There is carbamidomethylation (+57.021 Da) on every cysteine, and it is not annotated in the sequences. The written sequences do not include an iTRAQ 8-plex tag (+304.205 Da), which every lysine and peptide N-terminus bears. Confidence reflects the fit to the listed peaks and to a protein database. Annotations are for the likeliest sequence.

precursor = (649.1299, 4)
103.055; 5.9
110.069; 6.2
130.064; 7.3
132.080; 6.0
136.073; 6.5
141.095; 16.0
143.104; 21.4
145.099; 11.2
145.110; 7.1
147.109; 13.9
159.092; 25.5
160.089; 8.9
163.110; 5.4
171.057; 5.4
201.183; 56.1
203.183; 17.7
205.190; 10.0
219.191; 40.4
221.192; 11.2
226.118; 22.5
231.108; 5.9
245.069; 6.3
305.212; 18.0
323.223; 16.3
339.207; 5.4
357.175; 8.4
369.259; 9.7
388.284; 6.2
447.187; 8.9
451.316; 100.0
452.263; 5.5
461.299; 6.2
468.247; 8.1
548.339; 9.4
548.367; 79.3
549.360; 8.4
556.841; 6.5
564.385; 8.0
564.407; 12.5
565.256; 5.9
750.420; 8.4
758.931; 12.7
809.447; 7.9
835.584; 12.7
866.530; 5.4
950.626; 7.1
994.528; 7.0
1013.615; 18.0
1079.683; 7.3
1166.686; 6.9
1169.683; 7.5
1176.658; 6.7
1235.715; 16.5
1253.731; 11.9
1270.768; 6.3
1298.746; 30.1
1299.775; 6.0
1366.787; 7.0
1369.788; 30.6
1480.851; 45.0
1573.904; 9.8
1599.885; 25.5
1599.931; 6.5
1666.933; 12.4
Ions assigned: 451.316 (y1) | 548.367 (y2) | 750.420 (y4) | 1013.615 (b3) | 556.841 (b4(2+)) | 1169.683 (b5) | 1298.746 (b6) | 1369.788 (b7) | 758.931 (b8(2+)) | 809.447 (b9(2+)) | 548.339 (b4-NH3(2+)) | 1599.885 (b9-H2O) | 357.175 (int VGEA) | 305.212 (cleaved tag)
Match: FKEVGEAFTILSDPK
How sure: secure
Precursor error: -1.0 ppm
Bond coverage: 10 of 14
Precursor neutral mass: 2592.490 Da

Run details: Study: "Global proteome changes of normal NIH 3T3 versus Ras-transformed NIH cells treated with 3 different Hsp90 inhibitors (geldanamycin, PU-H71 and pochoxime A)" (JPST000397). In terms of species, the sample is from Mus musculus. Enzyme: trypsin. What were the spectra measured on? TripleTOF 5600.